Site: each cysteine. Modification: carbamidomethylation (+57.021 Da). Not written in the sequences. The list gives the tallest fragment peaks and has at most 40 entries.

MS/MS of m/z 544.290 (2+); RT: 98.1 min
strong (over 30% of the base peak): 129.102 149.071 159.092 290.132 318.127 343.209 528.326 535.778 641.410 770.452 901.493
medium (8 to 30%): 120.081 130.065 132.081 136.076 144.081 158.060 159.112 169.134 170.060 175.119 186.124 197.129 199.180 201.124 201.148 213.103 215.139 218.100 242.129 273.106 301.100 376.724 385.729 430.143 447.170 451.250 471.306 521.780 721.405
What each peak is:
y1 +R: 175.119
y3 +PA: 343.209
y4 +K: 471.306
y5 +G: 528.326
y6 +I: 641.410
y7 +E: 770.452
y7^2: 385.729
y8 +M: 901.493
y8^2: 451.250
b2 +WM: 318.127
b3 +E: 447.170
y7-H2O^2: 376.724
a2: 290.132
prec-NH3^2: 535.778
int. GK: 186.124
W immonium: 159.092
Suggested sequence: WMEIGKPAR
Certainty: 99%
Modified residues: none
Molecular formula: C49H78N14O12S
Intensity explained: 63%
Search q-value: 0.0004
Neutral mass: 1086.565 Da

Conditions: This sample is of Marchantia polymorpha origin. enzyme=trypsin. How were the spectra acquired? On Q Exactive, using HCD.